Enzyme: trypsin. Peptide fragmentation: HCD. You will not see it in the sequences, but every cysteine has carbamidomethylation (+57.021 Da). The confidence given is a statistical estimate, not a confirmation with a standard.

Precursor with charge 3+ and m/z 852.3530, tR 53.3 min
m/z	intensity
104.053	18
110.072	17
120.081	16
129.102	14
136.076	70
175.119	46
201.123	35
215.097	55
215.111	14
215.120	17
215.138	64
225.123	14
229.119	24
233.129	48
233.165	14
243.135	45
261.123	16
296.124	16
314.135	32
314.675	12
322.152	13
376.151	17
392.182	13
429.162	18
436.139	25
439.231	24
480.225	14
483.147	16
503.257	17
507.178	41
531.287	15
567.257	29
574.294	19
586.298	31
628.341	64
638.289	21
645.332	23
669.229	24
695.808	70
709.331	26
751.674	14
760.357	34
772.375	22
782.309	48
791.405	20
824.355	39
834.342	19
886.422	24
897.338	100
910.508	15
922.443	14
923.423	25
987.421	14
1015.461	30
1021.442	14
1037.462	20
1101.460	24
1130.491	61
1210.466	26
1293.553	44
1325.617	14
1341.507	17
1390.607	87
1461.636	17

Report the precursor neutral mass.
A neutral mass of 2554.037 Da follows from (m/z − 1.00728) × 3.

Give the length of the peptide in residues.
Residue count: 22.

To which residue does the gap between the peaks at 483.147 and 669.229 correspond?
gap=186.082; residue=tryptophan (W); residue mass=186.079

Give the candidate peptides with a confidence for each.
HDDDWIDPTDMLNYDAASGTM[Oxidation]R, probability 99%

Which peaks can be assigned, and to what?
immonium M	104.053
immonium H	110.072
immonium Y	136.076
y1	175.119
internal-DPT-H2O	296.124
internal-DPT	314.135
y2	322.152
internal-DPTD	429.162
y4	480.225
b4	483.147
y5-CH4SO	503.257
y5	567.257
y6-CH4SO	574.294
y6	638.289
y7-CH4SO	645.332
b5	669.229
y7	709.331
y8-CH4SO	760.357
b6	782.309
y8	824.355
b7	897.338
y9-CH4SO	923.423
y9	987.421
y10-CH4SO	1037.462
y10	1101.460
b10	1210.466
b11	1341.507